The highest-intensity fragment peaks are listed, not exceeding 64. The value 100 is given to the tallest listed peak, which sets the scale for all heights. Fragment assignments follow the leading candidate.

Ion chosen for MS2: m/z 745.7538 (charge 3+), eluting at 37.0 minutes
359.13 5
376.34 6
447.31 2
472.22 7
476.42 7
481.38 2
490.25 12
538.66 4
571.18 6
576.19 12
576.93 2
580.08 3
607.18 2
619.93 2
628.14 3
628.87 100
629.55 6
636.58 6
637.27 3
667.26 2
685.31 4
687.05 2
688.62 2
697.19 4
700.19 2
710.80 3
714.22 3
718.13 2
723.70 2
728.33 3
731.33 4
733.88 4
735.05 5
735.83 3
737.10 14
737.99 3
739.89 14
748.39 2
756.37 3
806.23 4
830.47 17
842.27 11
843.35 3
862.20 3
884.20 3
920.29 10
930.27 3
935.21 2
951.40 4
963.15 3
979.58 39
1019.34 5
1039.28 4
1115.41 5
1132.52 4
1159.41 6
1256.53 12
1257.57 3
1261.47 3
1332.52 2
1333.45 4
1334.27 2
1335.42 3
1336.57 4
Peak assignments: 359.13 is y1-NH3 | 490.25 is b7²⁺ | 538.66 is b8²⁺ | 576.19 is y3 | 628.87 is y10²⁺ | 714.22 is b5 | 739.89 is precursor-H2O³⁺ | 748.39 is y5 | 830.47 is b14²⁺ | 842.27 is b6 | 843.35 is b6 M+1 | 862.20 is y6 | 979.58 is b7 | 1159.41 is y9 | 1256.53 is y10 | 1257.57 is y10 M+1
What it could be: {"[TMT6plex]-AALTQQHPPVTNGDTVK[TMT6plex]": "99%"}
Modified residues: a TMT 6/10/11-plex tag on the N-terminus and a TMT 6/10/11-plex tag on K17; Formula: C92[13C]8H165N25[15N]2O30; Monoisotopic mass: 2234.2425 Da; Explained intensity: 57%; Bond coverage: 7 of 16

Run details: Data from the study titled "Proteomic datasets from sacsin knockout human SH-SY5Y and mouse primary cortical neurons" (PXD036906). The sample material stems from Mus musculus. The digesting enzyme was trypsin. Frag. method: CID. The fragment scans are low resolution (about ±0.5 m/z).